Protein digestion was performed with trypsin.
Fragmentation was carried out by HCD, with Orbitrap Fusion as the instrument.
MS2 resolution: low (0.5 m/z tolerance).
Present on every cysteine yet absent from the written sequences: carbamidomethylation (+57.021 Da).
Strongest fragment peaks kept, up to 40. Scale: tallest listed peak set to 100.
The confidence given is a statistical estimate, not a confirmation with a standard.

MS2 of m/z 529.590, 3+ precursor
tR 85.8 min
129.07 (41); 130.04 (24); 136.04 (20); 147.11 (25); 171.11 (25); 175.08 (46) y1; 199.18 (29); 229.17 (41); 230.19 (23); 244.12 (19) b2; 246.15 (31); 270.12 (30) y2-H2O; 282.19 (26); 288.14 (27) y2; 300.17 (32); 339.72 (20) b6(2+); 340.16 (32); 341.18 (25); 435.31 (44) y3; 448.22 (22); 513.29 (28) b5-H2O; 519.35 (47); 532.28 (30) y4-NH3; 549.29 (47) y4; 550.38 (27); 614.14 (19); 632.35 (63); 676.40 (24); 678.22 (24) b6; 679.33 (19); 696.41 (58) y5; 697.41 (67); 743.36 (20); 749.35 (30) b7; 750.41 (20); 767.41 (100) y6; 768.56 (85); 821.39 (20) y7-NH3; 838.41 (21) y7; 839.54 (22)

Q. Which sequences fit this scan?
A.
1. DKDTAM[Oxidation]AAAFNFLR, probability 99%

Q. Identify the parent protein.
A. Elongation factor 1-gamma (AB1Y20_011907, A0AB34IKR5), residues 423 to 436.

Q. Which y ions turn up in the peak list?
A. y1, y2, y3, y4, y5, y6 and y7.